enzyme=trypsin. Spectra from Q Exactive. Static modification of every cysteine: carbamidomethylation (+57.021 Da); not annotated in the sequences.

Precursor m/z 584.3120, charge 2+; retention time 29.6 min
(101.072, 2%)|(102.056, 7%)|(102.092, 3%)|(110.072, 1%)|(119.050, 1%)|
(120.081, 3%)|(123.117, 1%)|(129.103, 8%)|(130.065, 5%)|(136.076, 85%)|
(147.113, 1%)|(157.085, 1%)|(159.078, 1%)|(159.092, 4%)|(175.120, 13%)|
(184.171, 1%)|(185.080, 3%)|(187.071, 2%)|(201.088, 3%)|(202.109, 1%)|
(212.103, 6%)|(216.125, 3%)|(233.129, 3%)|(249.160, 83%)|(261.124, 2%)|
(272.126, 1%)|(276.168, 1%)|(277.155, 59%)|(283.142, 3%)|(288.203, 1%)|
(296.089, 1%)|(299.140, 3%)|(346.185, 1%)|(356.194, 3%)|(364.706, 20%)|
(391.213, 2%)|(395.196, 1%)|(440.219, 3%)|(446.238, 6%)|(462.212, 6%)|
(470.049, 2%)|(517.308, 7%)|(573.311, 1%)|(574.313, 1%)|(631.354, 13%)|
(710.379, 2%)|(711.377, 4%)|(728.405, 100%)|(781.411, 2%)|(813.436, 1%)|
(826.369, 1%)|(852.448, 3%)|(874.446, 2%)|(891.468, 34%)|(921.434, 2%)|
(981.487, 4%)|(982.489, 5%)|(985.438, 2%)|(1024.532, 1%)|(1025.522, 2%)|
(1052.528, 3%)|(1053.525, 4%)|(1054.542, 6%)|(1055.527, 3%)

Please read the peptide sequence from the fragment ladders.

The precursor ion at m/z 584.3120 carries charge 2+, so its neutral mass is 1166.609 Da.

From a start of water plus a proton (19.018), the y ions read from the C-terminal end:
y1 175.120: +156.102 = R
y2 276.168: +101.048 = T
y(n) 517.308: +241.140 = a gap consistent with L/I + Q
y(n) 631.354: +114.046 = N
y(n) 728.405: +97.051 = P
y(n) 891.468: +163.063 = Y
y(n) 1054.542: +163.074 = Y
Subtracting the last y ion from MH+: 113.07 = L/I

b series from the N-terminal end, starting value H+ (1.007):
b2 277.155: +276.148 = a gap consistent with L/I + Y
b3 440.219: +163.064 = Y

These singly charged ions give only part of the sequence: LYYPN{241.140}TR. Read L as L or I.

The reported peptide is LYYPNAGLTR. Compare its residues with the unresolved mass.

AGL accounts for the 241.140 gap (calc. 241.143).
The whole peptide comes to 1166.608 Da, against 1166.609 measured.

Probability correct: 99%
Peak assignments: 136.076 is immonium Y, 175.120 is y1, 212.103 is internal PN, 233.129 is internal YP-CO, 249.160 is a2, 261.124 is internal YP, 276.168 is y2, 277.155 is b2, 283.142 is internal PNA, 356.194 is y7-NH3^2, 364.706 is y7^2, 440.219 is b3, 446.238 is y8^2, 517.308 is y5, 631.354 is y6, 711.377 is y7-NH3, 728.405 is y7, 874.446 is b8-H2O, 891.468 is y8, 1054.542 is y9